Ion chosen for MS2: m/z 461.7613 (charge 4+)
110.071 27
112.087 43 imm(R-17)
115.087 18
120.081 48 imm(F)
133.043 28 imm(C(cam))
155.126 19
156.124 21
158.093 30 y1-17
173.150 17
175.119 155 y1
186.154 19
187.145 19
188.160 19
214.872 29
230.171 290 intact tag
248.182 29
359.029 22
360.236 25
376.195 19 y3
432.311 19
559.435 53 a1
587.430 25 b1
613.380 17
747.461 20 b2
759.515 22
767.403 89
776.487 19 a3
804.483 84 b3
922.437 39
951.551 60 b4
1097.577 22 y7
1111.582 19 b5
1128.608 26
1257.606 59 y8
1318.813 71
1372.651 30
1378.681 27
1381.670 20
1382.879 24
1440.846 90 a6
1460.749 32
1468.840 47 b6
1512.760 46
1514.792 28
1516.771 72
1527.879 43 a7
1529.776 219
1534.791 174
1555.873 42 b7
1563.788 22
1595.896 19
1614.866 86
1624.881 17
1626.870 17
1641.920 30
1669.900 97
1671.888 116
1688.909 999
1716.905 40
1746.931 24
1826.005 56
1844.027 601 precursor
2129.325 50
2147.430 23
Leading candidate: (+229.16)-K(+229.16)C(+57.02)GFC(+57.02)K(+229.16)SNR
Reliability: near certain
Modified residues: a TMT 6/10/11-plex tag on the N-terminus, a TMT 6/10/11-plex tag on K1, carbamidomethylation on C2, carbamidomethylation on C5 and a TMT 6/10/11-plex tag on K6 | Molecular formula: C70[13C]12H137N20[15N]3O20S2 | Calculated monoisotopic mass: 1843.0165 Da | Precursor error: -0.2 ppm

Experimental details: Species: Homo sapiens. The sample: strain: iPSC line with NKX2-1 GFP and SFTPC tdTomato reporters; material: iPSC-derived alveolar epithelial type 2 cells; genotype: doxycycline-inducible KRAS G12D in AAVS1; extract: whole proteome; tmt mix: doxycycline vs vehicle. Digestion protease: trypsin. Recorded on Q Exactive HF-X. Fragment m/z values are singly charged equivalents where a charge could be assigned, and as recorded otherwise.